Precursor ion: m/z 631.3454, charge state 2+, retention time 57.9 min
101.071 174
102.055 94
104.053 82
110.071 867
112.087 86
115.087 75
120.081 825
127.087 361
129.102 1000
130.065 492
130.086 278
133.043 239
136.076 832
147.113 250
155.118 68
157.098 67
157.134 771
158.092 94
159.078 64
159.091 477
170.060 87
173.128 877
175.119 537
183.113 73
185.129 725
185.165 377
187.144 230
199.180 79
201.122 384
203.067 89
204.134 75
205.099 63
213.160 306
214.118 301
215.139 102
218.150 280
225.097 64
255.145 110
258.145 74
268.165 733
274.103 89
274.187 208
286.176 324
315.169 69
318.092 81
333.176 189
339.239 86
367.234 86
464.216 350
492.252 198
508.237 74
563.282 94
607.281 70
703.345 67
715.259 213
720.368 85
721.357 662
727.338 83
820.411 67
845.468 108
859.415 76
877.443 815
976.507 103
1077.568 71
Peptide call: ALTVGVGTVMDAK
Confidence: 99%
PTMs: none
Calculated mass: 1260.6748 Da
Precursor error: +1.2 ppm
Intensity explained: 46%
Bond coverage: 10 of 12
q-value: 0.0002
Organism: Dreissena polymorpha
Observed mass: 1260.676 Da
Order not shown by the fragments: A1-L2, G7-T8
Fragment matches:
101.071 174 <?>
102.055 94 <?>
104.053 82 <M immonium>
110.071 867 <?>
112.087 86 <?>
115.087 75 <?>
120.081 825 <?>
127.087 361 <?>
129.102 1000 <y1-H2O>
130.065 492 <?>
130.086 278 <y1-NH3>
133.043 239 <?>
136.076 832 <?>
147.113 250 <y1>
155.118 68 <?>
157.098 67 <?>
157.134 771 <a2>
158.092 94 <?>
159.078 64 <?>
159.091 477 <?>
170.060 87 <?>
173.128 877 <?>
175.119 537 <?>
183.113 73 <?>
185.129 725 <b2>
185.165 377 <?>
187.144 230 <?>
199.180 79 <?>
201.122 384 <y2-NH3>
203.067 89 <?>
204.134 75 <?>
205.099 63 <?>
213.160 306 <?>
214.118 301 <internal-GVG>
215.139 102 <?>
218.150 280 <y2>
225.097 64 <?>
255.145 110 <?>
258.145 74 <internal-TVG>
268.165 733 <b3-H2O>
274.103 89 <?>
274.187 208 <?>
286.176 324 <b3>
315.169 69 <y3-H2O>
318.092 81 <?>
333.176 189 <y3>
339.239 86 <?>
367.234 86 <b4-H2O>
464.216 350 <y4>
492.252 198 <?>
508.237 74 <?>
563.282 94 <y5>
607.281 70 <?>
703.345 67 <y7-H2O>
715.259 213 <?>
720.368 85 <?>
721.357 662 <y7>
727.338 83 <?>
820.411 67 <y8>
845.468 108 <?>
859.415 76 <?>
877.443 815 <y9>
976.507 103 <y10>
1077.568 71 <y11>

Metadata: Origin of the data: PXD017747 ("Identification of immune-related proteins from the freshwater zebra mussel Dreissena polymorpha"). The biological material was derived from Dreissena polymorpha. The proteins underwent trypsin digestion. Source instrument: Q Exactive HF.